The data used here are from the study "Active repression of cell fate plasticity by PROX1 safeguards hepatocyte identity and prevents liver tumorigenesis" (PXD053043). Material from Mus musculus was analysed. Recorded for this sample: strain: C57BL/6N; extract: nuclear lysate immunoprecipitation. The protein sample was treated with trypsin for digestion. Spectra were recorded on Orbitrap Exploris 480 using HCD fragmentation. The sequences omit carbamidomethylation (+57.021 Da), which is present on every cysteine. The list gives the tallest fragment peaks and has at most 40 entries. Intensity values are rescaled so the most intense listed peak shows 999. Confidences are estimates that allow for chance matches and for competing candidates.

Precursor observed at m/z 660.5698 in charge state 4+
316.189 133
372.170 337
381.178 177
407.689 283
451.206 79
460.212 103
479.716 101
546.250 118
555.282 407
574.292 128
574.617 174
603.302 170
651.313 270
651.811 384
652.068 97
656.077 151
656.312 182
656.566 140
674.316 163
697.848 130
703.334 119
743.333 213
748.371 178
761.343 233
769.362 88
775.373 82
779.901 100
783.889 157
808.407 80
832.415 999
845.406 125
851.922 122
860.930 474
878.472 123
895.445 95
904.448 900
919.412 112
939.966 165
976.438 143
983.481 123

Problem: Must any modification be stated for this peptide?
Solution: No modifications to list.

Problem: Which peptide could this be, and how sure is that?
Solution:
- KNSSEQSASGPATGGHHQPLHQSPLS (firm)

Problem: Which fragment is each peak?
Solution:
y16^2: 832.415
y18^2: 904.448
y17^2: 860.930
y16^3: 555.282
b14^2: 651.811
b7-H2O^2: 372.170
b8-H2O^2: 407.689
y6-NH3: 651.313
b7: 761.343
b7-H2O: 743.333
precursor-NH3^4: 656.312
y14^2: 748.371
b7^2: 381.178
y18^3: 603.302
y19^2: 939.966
b6: 674.316
y15^2: 783.889
precursor-H2O^4: 656.077
b10: 976.438
precursor-NH3^4 iso1: 656.566
y3: 316.189
y13^2: 697.848
y17^3: 574.292
b25^3: 845.406
y20^2: 983.481
y8: 878.472
y17-H2O^2: 851.922
b5: 546.250
b9: 919.412
b9^2: 460.212
b10-H2O^2: 479.716
y18-H2O^2: 895.445
b23^3: 775.373
b9-H2O^2: 451.206

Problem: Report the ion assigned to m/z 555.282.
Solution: You are looking at y16^3 at m/z 555.282, which corresponds to the last 16 residues (PATGGHHQPLHQSPLS), charge 3+.

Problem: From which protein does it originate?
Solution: Prospero homeobox protein 1 (Prox1, P48437), residues 445 to 470.